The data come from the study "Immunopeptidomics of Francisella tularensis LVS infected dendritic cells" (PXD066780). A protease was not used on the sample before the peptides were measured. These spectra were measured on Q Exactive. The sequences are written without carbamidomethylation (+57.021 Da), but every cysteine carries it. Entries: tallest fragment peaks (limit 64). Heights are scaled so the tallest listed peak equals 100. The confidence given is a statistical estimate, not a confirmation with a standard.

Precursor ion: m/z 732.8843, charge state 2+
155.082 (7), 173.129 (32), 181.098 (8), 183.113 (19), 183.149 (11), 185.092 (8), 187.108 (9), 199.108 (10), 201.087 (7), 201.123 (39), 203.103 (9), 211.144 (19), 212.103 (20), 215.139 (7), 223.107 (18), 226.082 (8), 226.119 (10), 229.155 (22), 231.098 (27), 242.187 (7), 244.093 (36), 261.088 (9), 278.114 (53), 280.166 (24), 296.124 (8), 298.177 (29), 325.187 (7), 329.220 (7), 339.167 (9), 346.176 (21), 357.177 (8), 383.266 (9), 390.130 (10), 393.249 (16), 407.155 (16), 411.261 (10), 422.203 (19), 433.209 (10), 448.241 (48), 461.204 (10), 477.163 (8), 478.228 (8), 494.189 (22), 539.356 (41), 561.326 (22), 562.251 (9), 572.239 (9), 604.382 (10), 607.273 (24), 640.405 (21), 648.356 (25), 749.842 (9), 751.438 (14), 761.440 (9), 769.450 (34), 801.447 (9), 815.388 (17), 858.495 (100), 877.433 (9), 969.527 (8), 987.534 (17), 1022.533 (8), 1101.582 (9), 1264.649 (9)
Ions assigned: 448.24 is y4, 561.33 is y5 +L, 648.36 is y6 +S, 761.44 is y7 +L, 858.50 is y8 +P, 987.53 is y9 +E, 1101.58 is y10 +N, 1264.65 is y11 +Y, 201.12 is b2 +LS, 478.23 is b4 +YN, 607.27 is b5 +E, 201.09 is y2-H2O, 969.53 is y9-H2O, 183.11 is b2-H2O, 346.18 is b3-H2O, 461.20 is b4-NH3, 173.13 is a2, 280.17 is int PLS-H2O, 298.18 is int PLS, 329.22 is int SLK, 407.16 is int YNE, 411.26 is int PLSL, 494.19 is int SYNE, 539.36 is int PLSLK, 640.41 is int PLSLKT
Proposed sequence: LSYNEPLSLKTEA (99%)
Modifications: none; Elemental formula: C65H105N15O23; Precursor mass error: +2.2 ppm; Share of listed intensity explained: 52%; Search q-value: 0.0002; Measured neutral mass: 1463.754 Da